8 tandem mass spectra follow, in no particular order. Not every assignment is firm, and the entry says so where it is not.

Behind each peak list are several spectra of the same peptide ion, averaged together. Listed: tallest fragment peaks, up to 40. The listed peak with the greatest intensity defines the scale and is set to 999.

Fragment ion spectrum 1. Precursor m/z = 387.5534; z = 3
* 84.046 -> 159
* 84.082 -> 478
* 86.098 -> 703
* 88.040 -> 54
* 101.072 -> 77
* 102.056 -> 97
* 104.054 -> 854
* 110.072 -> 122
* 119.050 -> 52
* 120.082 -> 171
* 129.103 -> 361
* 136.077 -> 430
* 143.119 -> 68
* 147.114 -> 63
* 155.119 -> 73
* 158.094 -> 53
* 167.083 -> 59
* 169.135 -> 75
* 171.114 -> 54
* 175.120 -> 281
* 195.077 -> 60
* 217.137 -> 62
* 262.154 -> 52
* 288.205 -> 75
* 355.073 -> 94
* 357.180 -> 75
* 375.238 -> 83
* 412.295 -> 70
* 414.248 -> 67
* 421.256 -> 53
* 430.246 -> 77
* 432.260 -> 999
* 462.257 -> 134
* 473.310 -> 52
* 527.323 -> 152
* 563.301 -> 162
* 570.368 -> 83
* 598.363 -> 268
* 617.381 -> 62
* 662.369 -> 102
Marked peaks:
175.120: y(1) +R
288.205: y(2) +L
375.238: y(3) +S
432.260: y(4) +G
563.301: y(5) +M
412.295: b(4)
527.323: b(5) +D
598.363: b(6) +A
158.094: y(1)-NH3
414.248: y(4)-H2O
570.368: a(6)
143.119: internal VA-CO
171.114: internal VA
357.180: internal VADA
84.082: K-NH3 immonium
86.098: L/I immonium
88.040: D immonium
104.054: M immonium
Putative peptide: KIVADAMGSLR - 0.99
Monoisotopic mass: 1159.6383 Da
Intensity explained: 65%

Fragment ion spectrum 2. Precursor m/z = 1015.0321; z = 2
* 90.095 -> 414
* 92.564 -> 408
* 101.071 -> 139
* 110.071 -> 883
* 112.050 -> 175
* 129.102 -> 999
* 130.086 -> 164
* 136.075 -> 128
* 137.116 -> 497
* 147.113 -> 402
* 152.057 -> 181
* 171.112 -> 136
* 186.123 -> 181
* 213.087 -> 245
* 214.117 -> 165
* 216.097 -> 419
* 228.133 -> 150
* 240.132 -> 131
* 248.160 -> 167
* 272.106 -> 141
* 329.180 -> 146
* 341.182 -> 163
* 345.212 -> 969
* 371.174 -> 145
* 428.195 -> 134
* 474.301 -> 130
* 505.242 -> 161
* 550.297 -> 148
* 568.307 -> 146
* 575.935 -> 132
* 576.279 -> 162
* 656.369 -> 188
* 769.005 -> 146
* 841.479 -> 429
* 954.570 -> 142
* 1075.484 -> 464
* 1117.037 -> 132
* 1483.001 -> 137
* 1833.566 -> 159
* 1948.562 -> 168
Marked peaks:
147.113: y(1) +K
248.160: y(2) +T
345.212: y(3) +P
505.242: y(4) +C[Carbamidomethyl]
576.279: y(5) +A
1075.484: y(10)
656.369: b(6)
841.479: b(8) +GK
954.570: b(9) +L
129.102: y(1)-H2O
130.086: y(1)-NH3
568.307: b(5)-NH3
272.106: internal PAC
329.180: internal TNL
371.174: internal PACV
101.071: Q immonium
Putative peptide: KTNLQAGKLPACVEAC[Carbamidomethyl]PTK - 0.90
Monoisotopic mass: 2028.0496 Da
Intensity explained: 47%
Species: Escherichia coli

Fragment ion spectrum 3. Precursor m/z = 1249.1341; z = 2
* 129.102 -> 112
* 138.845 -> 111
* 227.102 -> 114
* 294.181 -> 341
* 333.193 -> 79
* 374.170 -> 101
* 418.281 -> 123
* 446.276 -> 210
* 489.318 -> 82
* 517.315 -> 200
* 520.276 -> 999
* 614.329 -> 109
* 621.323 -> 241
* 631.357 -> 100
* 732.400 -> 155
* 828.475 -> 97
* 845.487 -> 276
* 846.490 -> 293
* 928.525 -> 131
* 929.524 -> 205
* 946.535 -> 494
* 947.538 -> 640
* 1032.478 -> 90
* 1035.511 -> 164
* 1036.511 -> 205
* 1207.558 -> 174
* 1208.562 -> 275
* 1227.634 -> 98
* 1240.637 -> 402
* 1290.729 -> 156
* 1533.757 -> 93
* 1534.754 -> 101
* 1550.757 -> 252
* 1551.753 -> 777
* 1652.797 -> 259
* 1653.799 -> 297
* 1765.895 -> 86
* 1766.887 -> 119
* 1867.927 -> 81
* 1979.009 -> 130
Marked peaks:
294.181: y(2) +FK
520.276: y(4) +PE
621.323: y(5) +T
1036.511: y(9)
1208.562: y(11) +GD
1551.753: y(14) +PFV
1652.797: y(15) +T
1765.895: y(16) +L
333.193: b(3) +KGF
446.276: b(4) +I
517.315: b(5) +A
631.357: b(6) +N
732.400: b(7) +T
845.487: b(8) +L
946.535: b(9) +T
129.102: y(1)-H2O
614.329: b(6)-NH3
828.475: b(8)-NH3
928.525: b(9)-H2O
929.524: b(9)-NH3
418.281: a(4)
489.318: a(5)
1240.637: precursor-NH3 2+
227.102: internal PE
374.170: internal PEF
846.490: b(8) 13C
1653.799: y(15) 13C
1766.887: y(16) 13C
Putative peptide: KGFIANTLTPFVGDAN[Deamidated]TQTPEFK - 0.98
Monoisotopic mass: 2496.2537 Da
Intensity explained: 77%
Species: Escherichia coli

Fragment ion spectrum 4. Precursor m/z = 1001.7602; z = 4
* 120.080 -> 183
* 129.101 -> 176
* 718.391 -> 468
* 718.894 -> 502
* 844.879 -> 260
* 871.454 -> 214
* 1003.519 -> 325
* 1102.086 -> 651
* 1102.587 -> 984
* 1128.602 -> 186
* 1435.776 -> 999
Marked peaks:
871.454: y(8)
1435.776: y(14)
718.391: y(14) 2+
1102.086: y(21) 2+
844.879: b(14) 2+
120.080: F immonium
718.894: y(14) 2+ 13C
1102.587: y(21) 2+ 13C
Putative peptide: LFNNKPDEHLDYSDIPTVVFSHPPIGTVGLTEPQAR - 0.60

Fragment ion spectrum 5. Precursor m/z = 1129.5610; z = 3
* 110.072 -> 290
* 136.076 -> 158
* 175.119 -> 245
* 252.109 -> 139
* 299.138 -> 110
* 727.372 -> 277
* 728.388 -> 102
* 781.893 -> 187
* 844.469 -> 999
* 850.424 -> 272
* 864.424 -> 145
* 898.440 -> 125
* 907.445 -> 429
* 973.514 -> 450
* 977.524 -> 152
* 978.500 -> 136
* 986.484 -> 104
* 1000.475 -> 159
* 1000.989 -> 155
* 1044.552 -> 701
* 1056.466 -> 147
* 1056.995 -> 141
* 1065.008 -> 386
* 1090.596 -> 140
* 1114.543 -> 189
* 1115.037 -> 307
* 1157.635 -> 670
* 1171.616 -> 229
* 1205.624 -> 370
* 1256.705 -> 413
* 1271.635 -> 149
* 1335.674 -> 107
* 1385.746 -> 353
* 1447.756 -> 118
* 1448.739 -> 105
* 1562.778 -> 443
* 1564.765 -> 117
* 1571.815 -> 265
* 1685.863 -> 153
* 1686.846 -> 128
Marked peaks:
175.119: y(1) +R
844.469: y(7)
973.514: y(8) +E
1044.552: y(9) +A
1157.635: y(10) +L
1256.705: y(11) +V
1385.746: y(12) +E
1571.815: y(13) +W
1686.846: y(14) +N[Deamidated]
978.500: b(8)
1448.739: b(12)
1056.995: b(17)-H2O 2+
110.072: H immonium
Putative peptide: LEVN[Deamidated]RDHLLDELDHN[Deamidated]WEVLAEPIQTVMR - 0.85
Monoisotopic mass: 3385.6613 Da
Intensity explained: 48%
Species: Escherichia coli

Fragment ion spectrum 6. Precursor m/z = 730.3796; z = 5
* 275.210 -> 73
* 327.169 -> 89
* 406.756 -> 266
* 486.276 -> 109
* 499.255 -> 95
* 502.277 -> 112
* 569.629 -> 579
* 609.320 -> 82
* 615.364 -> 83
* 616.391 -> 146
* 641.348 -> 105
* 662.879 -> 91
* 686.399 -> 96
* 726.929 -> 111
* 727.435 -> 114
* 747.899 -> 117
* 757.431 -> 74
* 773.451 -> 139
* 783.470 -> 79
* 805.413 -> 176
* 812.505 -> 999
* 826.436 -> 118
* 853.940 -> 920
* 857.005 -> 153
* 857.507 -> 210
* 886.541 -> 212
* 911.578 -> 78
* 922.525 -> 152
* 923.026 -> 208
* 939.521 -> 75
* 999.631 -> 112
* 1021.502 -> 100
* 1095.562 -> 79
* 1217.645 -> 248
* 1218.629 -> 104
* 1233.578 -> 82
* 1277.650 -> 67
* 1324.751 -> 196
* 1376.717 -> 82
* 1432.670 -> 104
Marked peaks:
275.210: y(2) +KK
747.899: y(12) 2+
805.413: y(13) 2+ +D
853.940: y(14) 2+ +P
569.629: y(14) 3+
1095.562: y(19) 2+
826.436: b(8)
939.521: b(9) +L
Putative peptide: LIDQVEGALYEVKPDASIPDDDTELLRDYVKK - 0.60

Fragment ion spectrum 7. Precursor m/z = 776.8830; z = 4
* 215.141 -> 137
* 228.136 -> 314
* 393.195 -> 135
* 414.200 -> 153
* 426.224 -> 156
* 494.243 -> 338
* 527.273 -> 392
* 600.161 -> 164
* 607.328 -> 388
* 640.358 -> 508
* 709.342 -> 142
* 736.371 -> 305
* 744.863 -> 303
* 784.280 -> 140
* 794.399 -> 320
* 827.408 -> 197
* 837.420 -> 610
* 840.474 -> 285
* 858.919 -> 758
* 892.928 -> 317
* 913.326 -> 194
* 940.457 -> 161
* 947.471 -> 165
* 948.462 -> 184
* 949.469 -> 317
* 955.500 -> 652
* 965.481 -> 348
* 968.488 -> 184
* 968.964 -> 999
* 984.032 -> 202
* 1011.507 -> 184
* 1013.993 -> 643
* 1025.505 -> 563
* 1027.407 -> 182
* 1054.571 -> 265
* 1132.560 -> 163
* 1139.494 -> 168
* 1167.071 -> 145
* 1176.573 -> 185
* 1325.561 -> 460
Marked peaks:
393.195: y(3) +SMR
494.243: y(4) +T
607.328: y(5) +I
736.371: y(6) +E
837.420: y(7) +T
965.481: y(8) +Q
1011.507: y(17) 2+
744.863: y(25) 4+
827.408: b(14) 2+
892.928: b(15) 2+ +M
949.469: b(16) 2+ +L
1013.993: b(17) 2+ +E
947.471: y(8)-H2O
948.462: y(8)-NH3
940.457: b(16)-H2O 2+
1176.573: b(20)-NH3 2+
Putative peptide: KMTVEYYAPARLDDMLEIQTEITSMR - 0.90
Monoisotopic mass: 3103.5028 Da
Intensity explained: 38%
Species: Escherichia coli

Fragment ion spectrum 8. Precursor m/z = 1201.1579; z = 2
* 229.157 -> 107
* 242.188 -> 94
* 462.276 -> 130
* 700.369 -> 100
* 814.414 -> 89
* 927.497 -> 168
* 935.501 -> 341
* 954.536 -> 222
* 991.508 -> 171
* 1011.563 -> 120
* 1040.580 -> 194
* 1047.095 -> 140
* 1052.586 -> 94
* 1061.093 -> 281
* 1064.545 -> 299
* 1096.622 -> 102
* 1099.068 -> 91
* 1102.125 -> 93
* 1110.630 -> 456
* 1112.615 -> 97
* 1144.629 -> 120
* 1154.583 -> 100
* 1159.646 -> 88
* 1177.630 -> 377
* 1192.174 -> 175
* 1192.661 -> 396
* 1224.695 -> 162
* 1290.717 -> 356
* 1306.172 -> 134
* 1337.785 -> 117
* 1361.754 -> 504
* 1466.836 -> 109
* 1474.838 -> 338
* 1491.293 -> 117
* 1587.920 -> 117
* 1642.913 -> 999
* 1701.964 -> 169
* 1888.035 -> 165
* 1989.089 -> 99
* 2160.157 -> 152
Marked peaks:
935.501: y(8)
1064.545: y(9) +E
1177.630: y(10) +L
1290.717: y(11) +L
1361.754: y(12) +A
1474.838: y(13) +L
1587.920: y(14) +L
1701.964: y(15) +N
1888.035: y(17) +GE
1989.089: y(18) +T
2160.157: y(20) +GN
1144.629: y(21) 2+ +K
242.188: b(2) +LK
700.369: b(7)
814.414: b(8) +N
927.497: b(9) +L
1040.580: b(10) +L
1224.695: b(12) +AL
1337.785: b(13) +L
1466.836: b(14) +E
954.536: b(18) 2+
1011.563: b(19) 2+ +N
1061.093: b(20) 2+ +V
1110.630: b(21) 2+ +V
1052.586: b(20)-NH3 2+
1102.125: b(21)-NH3 2+
1192.174: precursor-H2O 2+
1192.661: precursor-NH3 2+
Putative peptide: LKGNTGENLLALLEGRLDNVVY - 0.99
Monoisotopic mass: 2400.3013 Da
Intensity explained: 72%
Species: Escherichia coli

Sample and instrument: Species sampled: Escherichia coli. The spectra were recorded with HCD fragmentation.